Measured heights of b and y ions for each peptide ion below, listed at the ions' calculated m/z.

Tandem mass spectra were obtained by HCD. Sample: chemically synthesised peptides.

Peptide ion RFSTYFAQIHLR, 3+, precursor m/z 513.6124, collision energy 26
175.119 126 y1
213.135 137 y3++
269.677 108 y4++
288.203 159 y2
328.164 27 b5++
333.706 91 y5++
369.224 183 y6++
391.209 8 b3
401.698 103 b6++
425.262 611 y3
437.216 182 b7++
442.759 119 y7++
492.257 271 b4
501.246 37 b8++
524.290 27 y8++
538.346 623 y4
557.788 13 b9++
626.317 87 b10++
655.320 999 b5
666.405 525 y5
682.859 39 b11++
691.864 26 y11++
737.442 500 y6
802.388 581 b6
873.425 325 b7
884.510 146 y7
1001.484 263 b8
1114.568 83 b9

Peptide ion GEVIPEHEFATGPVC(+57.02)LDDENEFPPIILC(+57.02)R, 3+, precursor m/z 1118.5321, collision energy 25
175.119 43 y1
187.071 17 b2
286.140 151 b3
335.150 77 y2
386.231 21 y6++
399.224 44 b4
434.757 452 y7++
448.234 173 y3
496.277 4 b5
508.292 37 y8++
561.318 215 y4
605.791 5 b11++
634.301 14 b12++
674.402 8 y5
682.828 7 b13++
732.362 16 b14++
762.378 9 b7
771.455 107 y6
812.377 44 b15++
868.507 999 y7
868.919 13 b16++
891.421 14 b8
926.433 20 b17++
945.940 13 y15++
983.946 13 b18++
1015.576 251 y8
1038.489 46 b9
1044.000 24 y17++
1048.468 31 b19++
1072.511 42 y18++
1105.489 29 b20++
1109.526 81 b10
1123.035 25 y19++
1144.618 73 y9
1158.554 8 y20++
1170.010 145 b21++
1210.574 80 b11
1243.544 122 b22++
1258.661 74 y10
1267.595 47 b12
1292.071 8 b23++
1340.597 6 b24++
1387.704 17 y11
1397.139 21 b25++
1453.681 28 b26++
1463.717 78 b14
1478.186 57 y25++
1502.731 31 y12
1510.223 5 b27++
1617.758 44 y13
1623.747 17 b15
1730.842 9 y14
1736.831 7 b16
1851.858 6 b17
1890.872 7 y15
1966.885 5 b18

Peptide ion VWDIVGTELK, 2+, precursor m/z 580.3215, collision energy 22
147.113 22 y1
260.197 27 y2
286.155 549 b2
389.239 13 y3
401.182 268 b3
490.287 32 y4
514.266 142 b4
530.787 119 y9++
547.309 300 y5
613.334 88 b5
646.377 340 y6
670.356 10 b6
759.461 162 y7
771.404 5 b7
874.488 999 y8
900.446 10 b8
1013.530 12 b9
1060.567 104 y9

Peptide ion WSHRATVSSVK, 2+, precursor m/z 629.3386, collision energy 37
147.113 999 y1
246.181 452 y2
419.720 271 b7++
506.752 293 b9++
838.432 302 b7
925.464 416 b8
1012.496 667 b9
1111.564 346 b10

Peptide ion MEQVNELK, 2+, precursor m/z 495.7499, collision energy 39
147.113 714 y1
260.197 999 y2
261.090 535 b2
389.149 229 b3
389.239 250 y3
503.282 978 y4
602.351 630 y5
730.409 360 y6
859.452 368 y7